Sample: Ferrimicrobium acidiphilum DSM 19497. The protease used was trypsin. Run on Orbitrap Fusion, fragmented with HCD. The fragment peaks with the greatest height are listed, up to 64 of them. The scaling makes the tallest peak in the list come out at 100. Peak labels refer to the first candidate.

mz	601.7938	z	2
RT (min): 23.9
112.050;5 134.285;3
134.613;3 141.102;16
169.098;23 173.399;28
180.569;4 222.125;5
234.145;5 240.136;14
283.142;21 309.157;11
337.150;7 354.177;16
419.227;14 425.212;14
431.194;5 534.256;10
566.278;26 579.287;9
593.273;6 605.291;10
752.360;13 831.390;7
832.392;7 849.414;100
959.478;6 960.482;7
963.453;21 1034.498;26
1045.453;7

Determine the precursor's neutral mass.
By the relation M = (m/z − 1.00728) × 2, M is 1201.573 Da.

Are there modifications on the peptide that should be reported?
No.

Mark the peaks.
a2+ 141.10
b2+ 169.10
b3-H2O+ 222.13
y2+ 234.15
b3+ 240.14
PAN internal 283.14
b4-NH3+ 337.15
b4+ 354.18
y4+ 419.23
y8++ 425.21
PFAD internal 431.19
y5+ 534.26
y11++ 566.28
y6+ 605.29
y7+ 752.36
y8-NH3+ 832.39
y8+ 849.41
y9+ 963.45
y10+ 1034.50

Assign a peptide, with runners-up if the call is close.
APANPFADANSK (99%)

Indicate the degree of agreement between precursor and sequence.
The calculated m/z equals 601.7937; accordingly, the error equals +0.2 ppm.

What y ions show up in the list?
y2, y4, y5, y6, y7, y8, y9, y10 and y11.

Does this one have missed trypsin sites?
No missed sites.

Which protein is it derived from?
Periplasmic oligopeptide-binding protein (oppA, A0A0D8FXN5), residues 403 to 414.